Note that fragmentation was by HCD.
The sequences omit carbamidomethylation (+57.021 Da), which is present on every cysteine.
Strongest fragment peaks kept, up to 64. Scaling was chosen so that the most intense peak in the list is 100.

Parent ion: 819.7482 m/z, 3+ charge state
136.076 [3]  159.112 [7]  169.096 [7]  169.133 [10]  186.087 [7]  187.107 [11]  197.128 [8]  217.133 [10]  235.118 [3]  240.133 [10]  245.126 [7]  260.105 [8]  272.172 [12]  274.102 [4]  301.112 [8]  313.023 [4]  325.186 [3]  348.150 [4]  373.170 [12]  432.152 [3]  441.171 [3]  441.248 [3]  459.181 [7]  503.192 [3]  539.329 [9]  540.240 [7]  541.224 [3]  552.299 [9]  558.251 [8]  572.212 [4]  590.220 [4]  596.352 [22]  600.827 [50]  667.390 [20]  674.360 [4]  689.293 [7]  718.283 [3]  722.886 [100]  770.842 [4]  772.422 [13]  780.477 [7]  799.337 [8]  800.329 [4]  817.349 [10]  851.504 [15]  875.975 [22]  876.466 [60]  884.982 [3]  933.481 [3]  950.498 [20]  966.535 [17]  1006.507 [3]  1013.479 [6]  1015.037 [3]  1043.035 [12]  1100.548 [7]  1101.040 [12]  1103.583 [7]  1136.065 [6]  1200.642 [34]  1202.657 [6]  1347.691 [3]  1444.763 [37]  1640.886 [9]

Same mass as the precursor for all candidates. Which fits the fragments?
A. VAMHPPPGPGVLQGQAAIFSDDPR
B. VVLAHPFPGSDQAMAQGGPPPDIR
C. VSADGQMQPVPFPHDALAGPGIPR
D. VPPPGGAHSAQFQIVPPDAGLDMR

Answer: C

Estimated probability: 99%
Fragment ions: {"722.886": "y14++", "876.466": "y17-NH3++", "600.827": "y12++", "1444.763": "y14", "1200.642": "y12", "875.975": "y17-H2O++", "596.352": "y6", "667.390": "y7", "950.498": "y18++", "966.535": "y10", "851.504": "y9", "772.422": "y15++", "1043.035": "y20++", "272.172": "y2", "373.170": "b4", "187.107": "b2", "169.133": "int PV-CO", "240.133": "b3-H2O", "217.133": "int PF-CO", "817.349": "b8", "539.329": "y5", "1640.886": "y16", "552.299": "y11++", "260.105": "int QM", "799.337": "b8-H2O", "301.112": "int DGQ", "558.251": "b6", "197.128": "int PV", "1100.548": "y21++", "1103.583": "y11", "540.240": "b6-H2O", "689.293": "b7", "169.096": "b2-H2O", "159.112": "a2", "780.477": "y8", "186.087": "int GQ", "245.126": "int PF", "1013.479": "b10", "1136.065": "y22++", "674.360": "y13++", "274.102": "int SAD", "800.329": "b8-NH3", "441.248": "int PVPF", "325.186": "int QPV", "432.152": "int DGQM", "884.982": "y17++", "235.118": "int PH", "541.224": "b6-NH3"}